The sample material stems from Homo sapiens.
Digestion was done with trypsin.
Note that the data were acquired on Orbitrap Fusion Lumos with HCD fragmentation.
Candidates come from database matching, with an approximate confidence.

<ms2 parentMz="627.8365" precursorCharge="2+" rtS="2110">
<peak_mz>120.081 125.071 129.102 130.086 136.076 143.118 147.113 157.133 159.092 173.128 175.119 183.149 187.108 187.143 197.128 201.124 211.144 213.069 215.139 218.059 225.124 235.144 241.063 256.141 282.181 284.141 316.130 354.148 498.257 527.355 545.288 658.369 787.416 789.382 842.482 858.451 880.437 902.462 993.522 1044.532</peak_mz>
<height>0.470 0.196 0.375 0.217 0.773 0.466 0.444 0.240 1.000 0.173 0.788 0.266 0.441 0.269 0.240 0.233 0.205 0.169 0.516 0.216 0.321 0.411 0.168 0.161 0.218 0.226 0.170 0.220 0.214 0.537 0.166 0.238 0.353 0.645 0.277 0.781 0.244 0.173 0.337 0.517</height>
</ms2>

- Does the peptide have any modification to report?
  Yes; carbamidomethylation on C8.

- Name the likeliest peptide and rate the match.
  LPWAELIC[Carbamidomethyl]PR
Probability: 99%
Next best: n/a

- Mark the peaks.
  159.092,Imm-W
175.119,y1
183.149,a2
211.144,b2
545.288,y4
658.369,y5
787.416,y6
858.451,y7
1044.532,y8

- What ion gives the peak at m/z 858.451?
  The peak at m/z 858.451 is the ion y7, which here means the last 7 residues (AELICPR), charge 1+.

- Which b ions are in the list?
  b2.

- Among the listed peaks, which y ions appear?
  y1, y4, y5, y6, y7 and y8.

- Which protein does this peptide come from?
  Rho guanine nucleotide exchange factor 40 (ARHGEF40, Q8TER5), residues 176 to 185.